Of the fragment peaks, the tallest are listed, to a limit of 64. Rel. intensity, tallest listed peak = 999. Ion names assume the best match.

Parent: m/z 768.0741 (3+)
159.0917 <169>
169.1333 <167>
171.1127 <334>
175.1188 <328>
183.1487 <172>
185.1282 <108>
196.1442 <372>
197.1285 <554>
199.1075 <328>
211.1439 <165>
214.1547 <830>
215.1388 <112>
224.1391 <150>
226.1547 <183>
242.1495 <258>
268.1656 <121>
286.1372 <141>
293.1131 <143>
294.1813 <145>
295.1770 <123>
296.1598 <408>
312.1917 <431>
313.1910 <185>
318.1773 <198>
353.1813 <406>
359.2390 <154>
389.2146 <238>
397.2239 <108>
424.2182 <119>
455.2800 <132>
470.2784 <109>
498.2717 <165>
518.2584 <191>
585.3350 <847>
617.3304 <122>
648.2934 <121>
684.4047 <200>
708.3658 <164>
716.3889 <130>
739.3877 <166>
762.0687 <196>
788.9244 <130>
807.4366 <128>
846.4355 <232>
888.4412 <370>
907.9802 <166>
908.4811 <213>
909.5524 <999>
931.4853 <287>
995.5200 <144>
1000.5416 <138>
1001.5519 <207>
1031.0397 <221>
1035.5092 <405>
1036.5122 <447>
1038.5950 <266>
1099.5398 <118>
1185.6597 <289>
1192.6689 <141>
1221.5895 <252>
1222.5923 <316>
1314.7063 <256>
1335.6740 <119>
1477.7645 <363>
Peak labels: y1 175.1188 | y3 359.2390 | y5 585.3350 | y6 684.4047 | y8 909.5524 | y8²⁺ 455.2800 | y9 1038.5950 | y10 1185.6597 | y11 1314.7063 | y12 1477.7645 | y12²⁺ 739.3877 | y13²⁺ 788.9244 | y14²⁺ 846.4355 | y16²⁺ 931.4853 | y18²⁺ 995.5200 | y19²⁺ 1031.0397 | b2 242.1495 | b3 313.1910 | b6 498.2717 | b17²⁺ 907.9802 | y4-H2O 470.2784 | b2-H2O 224.1391 | b3-H2O 295.1770 | b3-NH3 296.1598 | b4-NH3 353.1813 | b5-NH3 424.2182 | b8-H2O 708.3658 | b9-H2O 807.4366 | b11-H2O 1099.5398 | a2 214.1547 | parent-H2O³⁺ 762.0687 | internal VP-CO 169.1333 | internal GL 171.1127 | internal IA 185.1282 | internal VP 197.1285 | internal PK 226.1547 | internal YE 293.1131 | b17²⁺+i 908.4811
Candidates:
- QIAGAGLDVYEFEPKVPEALR: very strong, 99%
Modifications: none
Backbone bonds with an ion: 16 of 20
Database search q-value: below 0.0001
Protein's organism: Ruegeria pomeroyi

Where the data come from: Organisms in this study: Alteromonas macleodii and Ruegeria pomeroyi DSS-3. Conditions of this sample: strain: DSS-3; material: cells; medium: glucose + acetate. Enzymatic digestion was performed using trypsin. Instrument | Orbitrap Fusion.